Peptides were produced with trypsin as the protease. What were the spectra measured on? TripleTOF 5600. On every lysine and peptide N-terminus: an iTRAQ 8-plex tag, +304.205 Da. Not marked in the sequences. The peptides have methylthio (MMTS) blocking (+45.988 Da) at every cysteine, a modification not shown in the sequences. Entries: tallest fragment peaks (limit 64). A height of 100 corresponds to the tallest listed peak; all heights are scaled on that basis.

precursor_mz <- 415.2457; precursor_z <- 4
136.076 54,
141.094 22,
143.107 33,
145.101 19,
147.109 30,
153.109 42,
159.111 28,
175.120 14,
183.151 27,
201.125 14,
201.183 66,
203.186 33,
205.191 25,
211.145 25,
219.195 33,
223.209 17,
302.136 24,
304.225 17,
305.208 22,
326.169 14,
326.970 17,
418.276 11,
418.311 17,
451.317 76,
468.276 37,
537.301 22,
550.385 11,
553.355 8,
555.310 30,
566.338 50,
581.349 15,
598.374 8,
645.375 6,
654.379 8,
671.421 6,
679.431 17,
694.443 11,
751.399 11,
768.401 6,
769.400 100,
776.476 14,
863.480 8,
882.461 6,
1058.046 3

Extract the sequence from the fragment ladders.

For the precursor at m/z 415.2457 in charge state 4+, the neutral mass is 1656.954 Da.

In the y series, reading runs from the C-terminus and begins at water plus a proton (19.018):
y1 451.317: +432.299 = K(+304.21)
y2 566.338: +115.021 = D
y3 679.431: +113.093 = L/I
y4 776.476: +97.045 = P
How far from the last y ion to MH+? 881.48 = an unassigned stretch

b ladder as read from the N-terminus, with a proton (1.007) as the base:
b1 468.276: +467.269 = Y with the terminal +304.21
b2 555.310: +87.034 = S
b3 654.379: +99.069 = V
b4 769.400: +115.021 = D

b 769.400 plus y 776.476 differs from the neutral mass plus two protons by 113.09 = L/I

With a calculated mass of 1656.955 Da, YSVDIPLDK is the matched peptide. Caveat: nothing in these steps tells L from I.

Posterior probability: 0.99
Fragment matches: 136.076 imm Y; 302.136 internal-SVD; 326.169 internal-DIP; 451.317 y_1+; 468.276 b_1+; 537.301 b_2-H2O+; 555.310 b_2+; 566.338 y_2+; 654.379 b_3+; 679.431 y_3+; 751.399 b_4-H2O+; 769.400 b_4+; 776.476 y_4+